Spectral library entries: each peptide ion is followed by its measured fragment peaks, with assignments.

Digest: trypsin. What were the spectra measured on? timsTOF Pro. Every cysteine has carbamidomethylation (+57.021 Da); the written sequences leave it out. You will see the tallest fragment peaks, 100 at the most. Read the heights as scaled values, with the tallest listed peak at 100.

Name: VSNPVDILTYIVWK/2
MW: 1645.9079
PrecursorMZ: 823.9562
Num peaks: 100
281.122 8 int SNP-H2O
283.136 15 b3-H2O
299.131 7 int SNP
310.210 12
311.160 13
312.160 16
370.205 10 a4
394.212 12
398.194 16 b4
399.203 12
425.238 21 int PVDI
426.194 11 int NPVD
432.257 40 y3
433.273 12
435.215 12
470.283 11
480.236 10 b5-NH3
489.756 8
496.198 9
497.264 19 b5
498.274 14
500.257 8
524.192 7
526.799 16
545.341 28 y4
563.184 8
598.261 13
604.571 11
609.287 12
612.295 7 b6
625.389 9
626.307 10
654.572 10
655.372 8
655.490 8
662.402 14
666.584 8
671.246 18
673.888 84 y11^2+
684.349 7
695.384 9
696.576 16
703.552 10
703.590 8
705.444 12
707.501 10
708.367 8
709.390 10
713.888 12
720.587 9
722.398 20 y12-NH3^2+
723.321 11
725.372 38 b7
730.902 100 y12^2+
739.368 8
739.395 13
750.313 9
774.919 8
777.835 10
802.424 9
806.274 8
806.446 16
808.404 9
809.452 36 y6
814.950 19 p-H2O^2+
815.938 23
821.427 9 b8-NH3
825.822 10
825.937 9
826.464 12
828.391 8
838.458 8 b8
850.431 12
868.416 8
882.562 8
895.417 12
899.432 11
920.464 12
922.535 50 y7
923.520 8
924.524 11
932.520 9
939.499 7 b9
940.511 9
974.544 8
1005.400 9
1035.633 15 y8
1036.623 11
1085.548 12 b10-NH3
1092.680 9
1129.602 8
1150.639 56 y9
1152.632 9
1154.171 11
1216.638 8
1249.710 8 y10
1346.766 31 y11
1347.751 24
1348.774 18
1405.658 10
Posterior probability: 0.99

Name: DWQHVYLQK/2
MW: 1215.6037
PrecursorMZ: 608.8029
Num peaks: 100
226.113 17
240.135 19
249.094 18
259.140 27
264.123 17
274.120 21 a2
286.146 19
298.114 14
302.113 15 b2
305.125 41
314.138 19
342.105 29
353.214 16
374.280 19
381.172 17
388.252 16 y3
400.173 18
409.132 18
416.528 16
419.146 16
423.757 23
430.171 19 b3
441.225 16
441.725 16
442.167 15
442.265 15
449.739 30 y7-NH3^2+
468.290 30
474.233 24
479.698 19
481.198 23
482.210 15
493.689 15
494.278 25
511.229 21
514.211 15
516.724 21
520.218 16
522.787 23
524.210 21
527.257 16
528.248 27
533.259 15
534.272 15
535.324 15
539.221 15
539.235 21 a4
542.188 23
542.779 16 y8-NH3^2+
549.653 17
550.229 21
551.314 76 y4
564.790 34
565.279 22
567.218 88 b4
576.734 20
578.305 21
581.201 21
584.293 21
584.706 17
586.331 20
586.721 19
588.252 21
601.292 17
601.339 20
612.204 20
612.851 19
627.825 21
638.292 19
641.336 45
650.382 75 y5
666.295 100 b5
667.309 15
668.492 19
671.316 16
682.255 19
689.336 17
716.285 17
718.379 15
732.337 23
753.344 20
762.342 17
771.362 32
787.420 28
787.446 42 y6
807.266 15
809.479 17
816.926 15
829.353 100 b6
831.291 15
839.151 16
844.487 15
881.444 17
907.405 16
915.503 37 y7
916.456 15
922.439 15
943.446 24
947.917 18
1070.521 15 b8
Posterior probability: 0.99

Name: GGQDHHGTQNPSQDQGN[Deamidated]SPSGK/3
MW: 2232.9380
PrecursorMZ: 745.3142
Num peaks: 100
284.090 14
386.917 21
388.219 33 y4
429.381 10
433.194 14
450.704 15
451.185 22 b9-NH3^2+
460.148 13
467.203 12
475.243 30 y5
476.256 15
489.174 19
494.196 21
495.190 14 b5
495.932 14
501.211 20 y10-NH3^2+
516.677 19
516.710 22 b10^2+
517.210 25 b10^2+ isotope
556.225 14 b11-H2O^2+
565.233 37 b11^2+
565.958 11
590.262 10
590.274 10 y6
590.371 13
591.231 15
600.248 16 b12-NH3^2+
601.762 100 y12^2+
602.264 100 y12^2+ isotope
604.959 11
608.759 18 b12^2+
609.250 27
613.475 9
614.242 19 b6-H2O
614.436 14
623.420 18
632.542 17
642.729 15
646.946 23
647.287 48 y7
647.314 18
647.587 12
649.936 13
658.786 17 y13^2+
659.192 9
660.400 15
660.695 11
662.969 13
664.280 18 b13-NH3^2+
672.781 48 b13^2+
679.096 14
684.428 22
686.399 20
689.267 24 b7
690.279 17
697.291 19
720.634 18
730.797 28
730.809 13
731.288 15
733.632 22
733.952 26
739.299 15
739.316 17 p-H2O^3+
739.969 63
742.951 13
758.317 12 y8-NH3
774.342 14
775.292 14
775.337 15 y8
776.361 25
777.354 21
786.315 16
790.313 43 b8
794.333 20 b15^2+
815.294 14
823.843 13
868.351 15
880.857 14
890.362 29
890.387 44 y9
891.350 13
891.374 29
894.687 13
915.346 21 b18-NH3^2+
923.855 18 b18^2+
938.917 18 y18^2+
972.031 10
1001.438 16
1017.906 11
1019.428 20
1020.590 13
1032.413 38 b10
1035.422 10 b21-H2O^2+
1105.478 9 y11
1106.470 10
1150.759 9
1198.491 16 b12-H2O
1202.505 37 y12
1261.727 13
Posterior probability: 0.98